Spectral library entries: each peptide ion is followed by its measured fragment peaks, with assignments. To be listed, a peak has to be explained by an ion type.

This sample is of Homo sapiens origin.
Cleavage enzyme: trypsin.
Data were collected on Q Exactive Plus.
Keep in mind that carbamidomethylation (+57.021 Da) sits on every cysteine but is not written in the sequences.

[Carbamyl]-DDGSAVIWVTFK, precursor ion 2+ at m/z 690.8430
120.081 20 imm(F)
129.102 15 y1-H2O
131.045 17 a1
147.113 17 y1
159.039 40 b1
171.112 11 AV internal
201.123 10 VT internal
274.066 60 b2
294.179 33 y2
300.169 12 IW internal
331.087 54 b3
395.227 65 y3
400.109 72 b4-H2O
471.145 69 b5-H2O
494.296 49 y4
680.369 100 y5
793.452 82 y6
Est. probability: 90%